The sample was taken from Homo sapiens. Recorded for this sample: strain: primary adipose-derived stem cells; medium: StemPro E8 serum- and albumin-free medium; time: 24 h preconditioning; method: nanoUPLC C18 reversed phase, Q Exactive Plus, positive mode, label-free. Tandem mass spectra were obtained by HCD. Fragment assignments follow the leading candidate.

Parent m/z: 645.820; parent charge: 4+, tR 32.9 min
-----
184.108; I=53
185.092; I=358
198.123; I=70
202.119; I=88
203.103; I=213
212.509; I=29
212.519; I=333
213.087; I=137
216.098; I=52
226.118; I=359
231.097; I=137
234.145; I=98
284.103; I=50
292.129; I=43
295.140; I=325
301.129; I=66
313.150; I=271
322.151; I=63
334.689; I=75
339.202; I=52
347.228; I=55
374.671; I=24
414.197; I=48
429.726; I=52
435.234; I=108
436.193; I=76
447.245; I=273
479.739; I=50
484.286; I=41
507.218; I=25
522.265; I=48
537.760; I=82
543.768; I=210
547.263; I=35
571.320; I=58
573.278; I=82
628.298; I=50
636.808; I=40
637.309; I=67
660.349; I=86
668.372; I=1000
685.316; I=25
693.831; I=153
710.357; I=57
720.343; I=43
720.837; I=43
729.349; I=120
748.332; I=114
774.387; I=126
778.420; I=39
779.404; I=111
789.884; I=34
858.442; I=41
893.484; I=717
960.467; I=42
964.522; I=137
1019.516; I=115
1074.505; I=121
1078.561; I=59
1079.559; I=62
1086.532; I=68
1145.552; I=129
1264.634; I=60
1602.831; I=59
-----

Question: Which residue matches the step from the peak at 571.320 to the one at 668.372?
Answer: That is a gap of 97.052, so it matches proline (P) (residue mass 97.053).

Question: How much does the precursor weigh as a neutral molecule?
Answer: 2579.251 Da; that is (m/z − 1.00728) times 4.

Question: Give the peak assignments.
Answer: 234.145 y2 +SK, 347.228 y3 +I, 484.286 y4 +H, 571.320 y5 +S, 668.372 y6 +P, 334.689 y6++, 893.484 y8 +PQ, 447.245 y8++, 964.522 y9 +A, 1078.561 y10 +N, 1264.634 y11 +W, 1602.831 y14 +PIQ, 1019.516 y18++, 231.097 b2 +ET, 778.420 y7-H2O, 779.404 y7-NH3, 213.087 b2-H2O, 203.103 a2, 185.092 internal PS, 198.123 internal QP-CO, 216.098 internal SQ, 226.118 internal QP, 295.140 internal PSQ-H2O, 301.129 internal WN, 313.150 internal PSQ, 322.151 internal SHP, 339.202 internal PIQ, 414.197 internal TPSQ, 435.234 internal SHPI, 436.193 internal PNSH, 522.265 internal PSHIS, 547.263 internal PQPSH, 660.349 internal PQPSHI, 710.357 internal PIQWNA, 1079.559 y10 M+1

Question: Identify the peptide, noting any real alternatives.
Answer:
- ETPSQPNSHPIQWNAPQPSHISK - 99%

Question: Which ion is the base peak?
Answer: The peak at m/z 668.372 is the ion y6, which here means the last 6 residues (PSHISK), charge 1+.